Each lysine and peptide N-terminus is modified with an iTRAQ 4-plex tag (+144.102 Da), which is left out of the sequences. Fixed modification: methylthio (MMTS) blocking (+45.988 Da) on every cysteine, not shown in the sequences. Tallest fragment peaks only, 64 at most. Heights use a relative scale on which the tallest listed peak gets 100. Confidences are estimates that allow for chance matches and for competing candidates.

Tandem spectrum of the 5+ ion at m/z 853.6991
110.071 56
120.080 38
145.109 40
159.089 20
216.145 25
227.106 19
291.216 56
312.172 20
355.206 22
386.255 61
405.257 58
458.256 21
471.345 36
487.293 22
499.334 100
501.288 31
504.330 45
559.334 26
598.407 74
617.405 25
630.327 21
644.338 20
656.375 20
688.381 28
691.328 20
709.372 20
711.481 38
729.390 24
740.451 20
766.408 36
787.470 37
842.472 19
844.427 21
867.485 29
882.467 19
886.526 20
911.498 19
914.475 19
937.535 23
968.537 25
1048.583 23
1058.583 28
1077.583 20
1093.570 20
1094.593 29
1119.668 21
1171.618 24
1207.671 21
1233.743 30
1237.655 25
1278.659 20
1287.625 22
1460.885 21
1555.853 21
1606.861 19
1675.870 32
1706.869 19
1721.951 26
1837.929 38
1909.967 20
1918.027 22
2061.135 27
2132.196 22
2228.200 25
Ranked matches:
1. AIGLVLPELAGKLDGFAIRVPTHNVSLVDLTCIVNK (90%)
PTMs: only the fixed ones
Molecular formula: C185[13C]9H327N48[15N]3O51S2
Monoisotopic mass: 4263.4216 Da
Explained intensity: 40%
Cleavages seen: 12 of 35
From protein: Type I glyceraldehyde-3-phosphate dehydrogenase (gap, A0A2W1KLT3)
Position in protein: 219-254
Protein's organism: Acidithiobacillus ferrooxidans
Measured neutral mass: 4263.459 Da
Residues the ladder does not order: I2-G3, P7-A10, G11-H23, N24-T31
Matched peaks: 499.33 is b4 | 598.41 is b5 | 386.26 is b3 | 405.26 is y2 | 110.07 is imm(H) | 291.22 is y1 | 504.33 is y3 | 145.11 is cleaved tag | 120.08 is imm(F) | 711.48 is b6 | 766.41 is y5 | 617.41 is y4 | 216.15 is b1 | 1048.58 is y26(3+) | 487.29 is y3-NH3 | 886.53 is b23(3+) | 914.48 is y15-H2O(2+)

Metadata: The sample material stems from Acidithiobacillus ferrooxidans ATCC 53993. The sample: strain: ATCC 53993; material: cells; itraq mix: control (114), adapted to 100 mM CdSO4 (115), 60 min shock in 75 mM CdSO4 (116). The protein sample was treated with trypsin for digestion. Acquisition instrument: TripleTOF 5600.